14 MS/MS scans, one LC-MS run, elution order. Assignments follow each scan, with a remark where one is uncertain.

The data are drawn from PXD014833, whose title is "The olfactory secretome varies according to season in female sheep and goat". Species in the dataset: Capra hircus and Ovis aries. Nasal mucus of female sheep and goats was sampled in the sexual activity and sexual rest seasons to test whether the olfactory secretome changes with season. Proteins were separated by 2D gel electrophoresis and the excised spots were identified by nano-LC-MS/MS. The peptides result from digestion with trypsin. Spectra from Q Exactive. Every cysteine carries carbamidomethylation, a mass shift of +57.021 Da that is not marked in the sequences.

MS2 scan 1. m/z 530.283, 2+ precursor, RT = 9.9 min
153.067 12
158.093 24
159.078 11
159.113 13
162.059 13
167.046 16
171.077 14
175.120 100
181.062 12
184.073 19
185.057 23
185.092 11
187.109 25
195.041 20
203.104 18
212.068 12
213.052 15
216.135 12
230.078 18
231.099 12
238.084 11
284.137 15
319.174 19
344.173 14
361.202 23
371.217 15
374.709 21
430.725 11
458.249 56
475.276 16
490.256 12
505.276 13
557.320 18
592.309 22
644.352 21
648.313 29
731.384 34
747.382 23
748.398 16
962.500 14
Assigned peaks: y1 +R (175.120) | y2 +W (361.202) | y5 +TGE (648.313) | y6 +V (747.382) | y8 +SK (962.500) | b2 +PS (185.092) | y1-NH3 (158.093) | y2-NH3 (344.173)
Rank 1: PSKVTGEWR - 0.99
Order not shown by the fragments: T5-E7

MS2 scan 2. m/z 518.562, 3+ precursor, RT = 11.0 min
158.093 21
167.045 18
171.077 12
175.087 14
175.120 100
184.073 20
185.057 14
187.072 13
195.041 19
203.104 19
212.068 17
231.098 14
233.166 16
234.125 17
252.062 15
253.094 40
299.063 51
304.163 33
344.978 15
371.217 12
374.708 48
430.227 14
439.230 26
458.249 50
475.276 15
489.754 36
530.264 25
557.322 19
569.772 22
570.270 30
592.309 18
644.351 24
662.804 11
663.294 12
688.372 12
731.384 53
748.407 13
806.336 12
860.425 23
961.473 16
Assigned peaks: y1 +R (175.120) | y4 +SGR (475.276) | y7 +SSV (748.407) | y7++ (374.708) | y8++ +E (439.230) | y9++ +T (489.754) | y10++ +C (569.772) | y12++ +GE (662.804) | y1-NH3 (158.093) | y3-NH3 (371.217) | y4-NH3 (458.249) | y5-NH3 (557.322) | y6-NH3 (644.351) | y7-NH3 (731.384) | y8-NH3 (860.425) | y8-H2O++ (430.227) | y9-NH3 (961.473) | b2-NH3 (212.068) | int. GE (187.072) | int. TE-CO (203.104) | int. TE (231.098) | y10++ 13C (570.270)
Rank 1: NNGECTESSVSGRR with an M+1 precursor - 0.55; else NN[+0.9840]GECTESSVSGRR - 0.35; else N[+0.9840]NGECTESSVSGRR - 0.10

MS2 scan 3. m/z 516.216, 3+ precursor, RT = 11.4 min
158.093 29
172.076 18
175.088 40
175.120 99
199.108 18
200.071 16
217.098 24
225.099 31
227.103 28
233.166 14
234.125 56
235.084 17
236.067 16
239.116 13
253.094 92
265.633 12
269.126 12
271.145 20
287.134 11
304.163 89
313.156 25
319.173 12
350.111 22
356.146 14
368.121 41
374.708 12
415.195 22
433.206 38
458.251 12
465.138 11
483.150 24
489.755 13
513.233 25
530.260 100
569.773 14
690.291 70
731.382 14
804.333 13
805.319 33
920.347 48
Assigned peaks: y1 +R (175.120) | y2 +E (304.163) | y3 +E (433.206) | y4 +P (530.260) | y4++ (265.633) | y5 +C (690.291) | y6 +N (804.333) | y1-NH3 (158.093) | y2-NH3 (287.134) | y3-H2O (415.195) | y4-NH3 (513.233) | a2 (234.125) | int. PE-CO (199.108) | int. DH-CO (225.099) | int. PE (227.103) | int. DH (253.094) | int. PEE (356.146) | int. DHD (368.121)
Rank 1: NFIDHDNCPEER with an M+1 precursor - 0.90
Order not shown by the fragments: N1-D6

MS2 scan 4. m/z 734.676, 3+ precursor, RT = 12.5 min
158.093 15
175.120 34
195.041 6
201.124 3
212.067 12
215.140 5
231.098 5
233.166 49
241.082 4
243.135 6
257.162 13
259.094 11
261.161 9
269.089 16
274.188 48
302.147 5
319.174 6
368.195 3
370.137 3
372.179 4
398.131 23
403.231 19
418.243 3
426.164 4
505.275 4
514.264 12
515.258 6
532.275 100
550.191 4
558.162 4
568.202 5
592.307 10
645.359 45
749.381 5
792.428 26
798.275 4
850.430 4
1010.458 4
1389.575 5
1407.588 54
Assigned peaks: y1 +R (175.120) | y3 +SG (319.174) | y4 +V (418.243) | y5 +S (505.275) | y6 +S (592.307) | y1-NH3 (158.093) | y3-NH3 (302.147)
Rank 1: FHFFVKNNGECTESSVSGR - 0.90
Order not shown by the fragments: F1-E13, S17-G18

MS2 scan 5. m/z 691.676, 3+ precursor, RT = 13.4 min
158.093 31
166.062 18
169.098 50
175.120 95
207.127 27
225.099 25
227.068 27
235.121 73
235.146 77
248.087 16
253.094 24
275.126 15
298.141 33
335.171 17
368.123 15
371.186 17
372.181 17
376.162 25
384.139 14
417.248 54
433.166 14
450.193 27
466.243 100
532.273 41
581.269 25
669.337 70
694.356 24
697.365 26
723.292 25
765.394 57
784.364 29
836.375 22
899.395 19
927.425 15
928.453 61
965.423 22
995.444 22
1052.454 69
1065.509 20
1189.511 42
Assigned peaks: y1 +R (175.120) | y4 +YAG (466.243) | y5 +D (581.269) | y6 +I (694.356) | y7 +A (765.394) | y8 +Y (928.453) | y9 +H (1065.509) | y1-NH3 (158.093) | a2 (235.146)
Rank 1: YVSGLKEETHYAIDYAGR with an M+1 precursor - 0.90
Order not shown by the fragments: Y1-T9, Y15-G17

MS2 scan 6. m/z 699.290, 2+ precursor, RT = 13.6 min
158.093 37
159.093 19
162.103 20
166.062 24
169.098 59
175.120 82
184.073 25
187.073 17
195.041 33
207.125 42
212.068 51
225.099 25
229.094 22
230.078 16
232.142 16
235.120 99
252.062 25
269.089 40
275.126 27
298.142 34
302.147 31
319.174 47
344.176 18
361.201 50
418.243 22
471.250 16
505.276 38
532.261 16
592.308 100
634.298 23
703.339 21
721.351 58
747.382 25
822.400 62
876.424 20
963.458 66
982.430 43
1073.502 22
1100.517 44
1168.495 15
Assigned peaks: y1 +R (175.120) | y2 +G (232.142) | y3 +S (319.174) | y4 +V (418.243) | y5 +S (505.276) | y6 +S (592.308) | y7 +E (721.351) | y8 +T (822.400) | y9 +C (982.430) | y11 +GE (1168.495) | b2 +NN (229.094) | y1-NH3 (158.093) | y3-NH3 (302.147) | y7-H2O (703.339) | b2-NH3 (212.068) | b3-NH3 (269.089) | int. GE (187.073)
Rank 1: NNGECTESSVSGR with an M+1 precursor - 0.90; else NN[+0.9840]GECTESSVSGR - 0.05
Order not shown by the fragments: G3-E4

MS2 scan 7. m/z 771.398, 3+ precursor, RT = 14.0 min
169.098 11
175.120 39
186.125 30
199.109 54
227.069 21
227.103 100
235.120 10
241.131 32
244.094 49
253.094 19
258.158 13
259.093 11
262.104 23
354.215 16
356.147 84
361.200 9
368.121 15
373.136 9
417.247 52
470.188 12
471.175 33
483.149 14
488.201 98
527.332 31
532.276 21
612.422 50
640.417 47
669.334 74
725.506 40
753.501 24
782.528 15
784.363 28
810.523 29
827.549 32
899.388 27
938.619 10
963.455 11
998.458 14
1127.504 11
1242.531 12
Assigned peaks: y1 +R (175.120) | y3 +LE (417.247) | y4 +D (532.276) | y5 +H (669.334) | y6 +D (784.363) | y7 +D (899.388) | y8 +V (998.458) | y9 +E (1127.504) | y10 +D (1242.531) | b2 +TR (258.158) | b3++ +L (186.125) | b5 +VG (527.332) | b6 +L (640.417) | b7 +L (753.501) | b8 +G (810.523) | b9 +K (938.619) | b2-NH3 (241.131) | b3-NH3 (354.215) | a6 (612.422) | a7 (725.506) | a8 (782.528) | int. DH (253.094) | int. DDH (368.121) | int. DDHD (483.149)
Rank 1: TRLVGLLGKEDEVDDHDLER with an M+3 precursor - 0.99
Order not shown by the fragments: T1-R2, V4-G5, L18-E19

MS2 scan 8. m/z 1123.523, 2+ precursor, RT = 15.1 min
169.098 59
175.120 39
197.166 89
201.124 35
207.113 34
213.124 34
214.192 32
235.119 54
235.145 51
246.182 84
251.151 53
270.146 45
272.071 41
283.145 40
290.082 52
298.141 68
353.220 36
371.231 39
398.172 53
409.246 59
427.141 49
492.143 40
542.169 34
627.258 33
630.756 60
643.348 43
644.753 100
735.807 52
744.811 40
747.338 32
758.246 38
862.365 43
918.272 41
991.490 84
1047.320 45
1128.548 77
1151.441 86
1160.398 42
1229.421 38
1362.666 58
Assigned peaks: y2 +VK (246.182) | y3 +Y (409.246) | y5 +SF (643.348) | b3 +KIE (371.231) | b6 +CTD (747.338) | b7 +D (862.365) | b9 +CE (1151.441) | b10++ +H (644.753) | b12++ +LS (744.811) | b3-H2O (353.220) | b12-H2O++ (735.807) | a2 (214.192) | int. SFY (398.172) | int. CEH (427.141) | int. CTDD (492.143) | int. DCEH (542.169)
Rank 1: KIECTDDCEHLSISFYVK with an M+2 precursor - 0.99
Order not shown by the fragments: K1-E3, C4-D6, C8-E9, L11-S12, S14-F15, V17-K18

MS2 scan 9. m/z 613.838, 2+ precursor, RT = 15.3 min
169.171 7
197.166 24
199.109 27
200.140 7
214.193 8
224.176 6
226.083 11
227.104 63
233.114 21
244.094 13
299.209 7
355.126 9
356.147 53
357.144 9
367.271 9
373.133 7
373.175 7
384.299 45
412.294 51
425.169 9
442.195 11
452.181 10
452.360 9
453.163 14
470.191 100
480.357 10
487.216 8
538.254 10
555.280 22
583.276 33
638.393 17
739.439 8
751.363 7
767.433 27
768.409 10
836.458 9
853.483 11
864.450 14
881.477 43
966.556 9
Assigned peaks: y2 +VD (233.114) | b3 +KLG (299.209) | b4 +I (412.294) | b6 +PE (638.393) | b7 +E (767.433) | b8 +N (881.477) | b2-H2O (224.176) | b8-NH3 (864.450) | a2 (214.193) | a4 (384.299) | a7 (739.439) | a8 (853.483) | int. PEE (356.147) | int. PEEN (470.191) | int. PEENI (583.276)
Rank 1: KLGIPEENIVD - 0.99
Order not shown by the fragments: K1-G3, P5-E6, V10-D11

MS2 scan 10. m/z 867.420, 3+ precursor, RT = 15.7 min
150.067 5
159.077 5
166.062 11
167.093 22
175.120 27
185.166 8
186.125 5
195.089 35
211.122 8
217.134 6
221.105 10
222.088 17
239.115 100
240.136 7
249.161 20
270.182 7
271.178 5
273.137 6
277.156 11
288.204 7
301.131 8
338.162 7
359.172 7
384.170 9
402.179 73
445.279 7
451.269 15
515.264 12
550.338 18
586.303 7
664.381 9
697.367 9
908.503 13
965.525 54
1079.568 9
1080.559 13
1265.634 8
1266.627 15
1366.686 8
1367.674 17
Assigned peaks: y1 +R (175.120) | y2 +L (288.204) | y3 +Y (451.269) | y4 +V (550.338) | y5 +N (664.381) | y7 +PF (908.503) | y8 +G (965.525) | y9 +N[+0.9840] (1080.559) | y11 +GE (1266.627) | y12 +T (1367.674) | b2 +TH (239.115) | b3 +Y (402.179) | b4 +I (515.264) | b5 +A (586.303) | y2-NH3 (271.178) | b2-H2O (221.105) | b3-H2O (384.170) | a2 (211.122) | int. AS (159.077) | int. YI-CO (249.161) | int. HY-CO (273.137) | int. YI (277.156) | int. HY (301.131) | int. PFN (359.172)
Rank 1: THYIASSNTEKTGEN[+0.9840]GPFNVYLR with an M+1 precursor - 0.85
Order not shown by the fragments: T1-H2, S6-K11, G13-E14, P17-F18

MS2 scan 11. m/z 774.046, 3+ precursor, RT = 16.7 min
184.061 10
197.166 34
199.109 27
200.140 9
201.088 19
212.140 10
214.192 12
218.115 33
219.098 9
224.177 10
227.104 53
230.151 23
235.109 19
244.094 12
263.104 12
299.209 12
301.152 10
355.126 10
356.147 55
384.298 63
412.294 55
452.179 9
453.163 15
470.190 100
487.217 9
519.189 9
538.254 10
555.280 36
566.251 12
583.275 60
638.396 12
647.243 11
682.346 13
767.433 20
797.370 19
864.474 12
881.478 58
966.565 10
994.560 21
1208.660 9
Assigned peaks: y2 +AQ (218.115) | b3 +KLG (299.209) | b4 +I (412.294) | b6 +PE (638.396) | b7 +E (767.433) | b8 +N (881.478) | b9 +I (994.560) | b11 +VD (1208.660) | y2-NH3 (201.088) | b2-H2O (224.177) | a2 (214.192) | a4 (384.298) | a9 (966.565) | int. KGD (301.152) | int. PEE (356.147) | int. PEEN (470.190) | int. PEENI (583.275) | int. PEENIV (682.346)
Rank 1: KLGIPEENIVDFTKGDGCQAQ with an M+1 precursor - 0.80; else KLGIPEENIVDFTKGDGCQ[+0.9840]AQ - 0.10

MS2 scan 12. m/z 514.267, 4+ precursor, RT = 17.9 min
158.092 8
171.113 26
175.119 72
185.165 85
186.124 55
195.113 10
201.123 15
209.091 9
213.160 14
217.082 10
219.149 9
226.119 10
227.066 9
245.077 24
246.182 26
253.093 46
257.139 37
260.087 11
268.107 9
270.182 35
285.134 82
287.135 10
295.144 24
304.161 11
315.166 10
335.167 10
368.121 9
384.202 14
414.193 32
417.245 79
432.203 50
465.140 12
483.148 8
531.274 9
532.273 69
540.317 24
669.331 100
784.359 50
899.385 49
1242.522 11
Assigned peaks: y1 +R (175.119) | y2 +E (304.161) | y3 +L (417.245) | y4 +D (532.273) | y5 +H (669.331) | y5++ (335.167) | y6 +D (784.359) | y7 +D (899.385) | y10 +DEV (1242.522) | b2 +LV (213.160) | b3 +G (270.182) | y1-NH3 (158.092) | y2-NH3 (287.135) | a2 (185.165) | int. GL (171.113) | int. GK (186.124) | int. ED-CO (217.082) | int. ED-H2O (227.066) | int. ED (245.077) | int. DH (253.093) | int. GKE (315.166) | int. DDH (368.121) | int. DDHD (483.148)
Rank 1: LVGLLGKEDEVDDHDLER with an M+2 precursor - 0.99
Order not shown by the fragments: L1-V2, L4-E8, D9-V11

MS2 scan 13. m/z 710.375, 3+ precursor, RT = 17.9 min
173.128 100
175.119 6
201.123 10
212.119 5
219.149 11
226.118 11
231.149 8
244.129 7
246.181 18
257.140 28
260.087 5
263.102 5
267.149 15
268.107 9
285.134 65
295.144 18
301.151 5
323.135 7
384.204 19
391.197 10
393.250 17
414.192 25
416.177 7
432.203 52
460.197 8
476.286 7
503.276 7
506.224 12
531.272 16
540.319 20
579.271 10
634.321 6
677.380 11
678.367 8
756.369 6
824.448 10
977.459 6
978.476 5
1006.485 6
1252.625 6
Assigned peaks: y2 +VK (246.181) | y3 +F (393.250) | y4 +F (540.319) | y5 +H (677.380) | y6 +F (824.448) | b2 +SI (201.123) | b4 +KF (476.286) | b9 (1006.485) | a2 (173.128) | int. GDS (260.087) | int. DKG (301.151) | int. VFH (384.204) | int. KFN[+0.9840] (391.197) | int. N[+0.9840]DKG (416.177) | int. FHF (432.203) | int. KFN[+0.9840]D (506.224) | int. VFHF (531.272) | int. FHFF (579.271)
Rank 1: SIKFN[+0.9840]DKGDSLVFHFFVK - 0.70; else SIKFNDKGDSLVFHFFVK with an M+1 precursor - 0.10

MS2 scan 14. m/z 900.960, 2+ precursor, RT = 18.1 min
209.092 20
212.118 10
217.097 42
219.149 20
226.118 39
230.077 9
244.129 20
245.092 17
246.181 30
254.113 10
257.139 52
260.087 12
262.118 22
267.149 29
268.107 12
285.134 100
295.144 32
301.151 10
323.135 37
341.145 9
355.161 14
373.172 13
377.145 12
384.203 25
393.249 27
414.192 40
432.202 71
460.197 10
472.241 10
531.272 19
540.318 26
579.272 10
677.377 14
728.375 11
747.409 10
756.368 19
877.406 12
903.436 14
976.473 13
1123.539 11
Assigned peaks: y2 +VK (246.181) | y3 +F (393.249) | y4 +F (540.318) | y5 +H (677.377) | b2 +FN (262.118) | b3 +D (377.145) | b8 (877.406) | b9 +V (976.473) | b10 +F (1123.539) | b2-NH3 (245.092) | int. GDS (260.087) | int. DKG (301.151) | int. GDSL (373.172) | int. VFH (384.203) | int. FHF (432.202) | int. VFHF (531.272) | int. FHFF (579.272)
Rank 1: FNDKGDSLVFHFFVK with an M+1 precursor - 0.99
Order not shown by the fragments: F1-N2, K4-L8, V14-K15